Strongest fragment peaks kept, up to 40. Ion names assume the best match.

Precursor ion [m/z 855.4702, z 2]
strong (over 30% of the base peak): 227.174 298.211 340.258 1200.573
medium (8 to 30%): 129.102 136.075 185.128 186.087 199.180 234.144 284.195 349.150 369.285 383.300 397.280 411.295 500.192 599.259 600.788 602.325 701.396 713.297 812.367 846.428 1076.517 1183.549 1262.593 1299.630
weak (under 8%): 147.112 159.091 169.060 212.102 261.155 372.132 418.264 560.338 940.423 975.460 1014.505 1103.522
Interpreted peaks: y1 (147.11), y2 (261.16), y5 (602.33), y6 (701.40), y9 (1103.52), y10 (1200.57), y10++ (600.79), y11 (1299.63), b2 (227.17), b3 (340.26), b4 (411.30), y1-H2O (129.10), y10-NH3 (1183.55), a2 (199.18), a4 (383.30), int(LA) (185.13), int(PN) (212.10), int(LAV) (284.20), int(LLA) (298.21), int(PNC(+57.02)) (372.13), int(LLAV) (397.28), int(PNC(+57.02)Q) (500.19), int(PNC(+57.02)QV) (599.26), int(PNC(+57.02)QVN) (713.30)
Likeliest peptide: ILLAVPNC(+57.02)QVNVQNK [99%]
PTMs: carbamidomethylation on C8; Elemental formula: C74H128N22O22S; Calculated monoisotopic mass: 1708.9294 Da; Mass error: -2.1 ppm; Backbone bonds with an ion: 9 of 14; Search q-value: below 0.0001; From protein: Osteoclast-stimulating factor 1 (MEDL_43218, A0A8S3TJ56); Protein positions: 125-139; Residues the ladder does not order: N7-Q9, N11-Q13

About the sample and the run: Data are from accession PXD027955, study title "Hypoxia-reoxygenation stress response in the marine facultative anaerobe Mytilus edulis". Sample origin: Mytilus edulis. Proteolysis: trypsin. The instrument was Q Exactive.